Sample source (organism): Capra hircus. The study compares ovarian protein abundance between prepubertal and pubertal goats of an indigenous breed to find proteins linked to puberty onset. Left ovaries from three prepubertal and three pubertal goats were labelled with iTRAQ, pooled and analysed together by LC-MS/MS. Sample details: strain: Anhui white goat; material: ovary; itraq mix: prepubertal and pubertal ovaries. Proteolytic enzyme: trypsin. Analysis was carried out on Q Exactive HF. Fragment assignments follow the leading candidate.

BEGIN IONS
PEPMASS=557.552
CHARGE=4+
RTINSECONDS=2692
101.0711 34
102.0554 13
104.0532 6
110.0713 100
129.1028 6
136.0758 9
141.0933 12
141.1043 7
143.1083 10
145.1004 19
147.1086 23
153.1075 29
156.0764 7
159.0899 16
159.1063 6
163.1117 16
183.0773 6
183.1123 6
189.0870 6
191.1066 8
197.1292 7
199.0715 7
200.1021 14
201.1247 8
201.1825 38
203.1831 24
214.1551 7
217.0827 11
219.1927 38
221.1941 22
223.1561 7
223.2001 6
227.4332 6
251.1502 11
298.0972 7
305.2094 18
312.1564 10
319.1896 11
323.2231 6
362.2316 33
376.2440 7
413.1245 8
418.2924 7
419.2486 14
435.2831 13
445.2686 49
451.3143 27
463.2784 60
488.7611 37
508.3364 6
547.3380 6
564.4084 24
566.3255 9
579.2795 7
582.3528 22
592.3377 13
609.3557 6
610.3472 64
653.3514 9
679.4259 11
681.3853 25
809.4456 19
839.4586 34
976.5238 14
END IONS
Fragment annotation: [(564.4084, "y2"), (679.4259, "y3"), (839.4586, "y4"), (976.5238, "y5"), (488.7611, "y5²⁺"), (653.3514, "y8²⁺"), (362.2316, "b1"), (463.2784, "b2"), (610.3472, "b3"), (681.3853, "b4"), (809.4456, "b5"), (445.2686, "b2-H2O"), (592.3377, "b3-H2O"), (435.2831, "a2"), (582.3528, "a3"), (183.1123, "int. LS-H2O"), (189.0870, "int. SE-CO"), (199.0715, "int. SE-H2O"), (200.1021, "int. AQ"), (201.1247, "int. LS"), (217.0827, "int. SE"), (223.1561, "int. LH-CO"), (251.1502, "int. LH"), (298.0972, "int. HC(cam)"), (413.1245, "int. HC(cam)D"), (101.0711, "immonium Q"), (102.0554, "immonium E"), (110.0713, "immonium H"), (305.2094, "intact tag")]
Sequence: (itraq8)-GTFAQLSELHC(cam)DK(itraq8)L
Match probability: 99%
Elemental formula: C84[13C]14H159N25[15N]2O29S
Calculated mass: 2226.1928 Da
Explained intensity: 60%
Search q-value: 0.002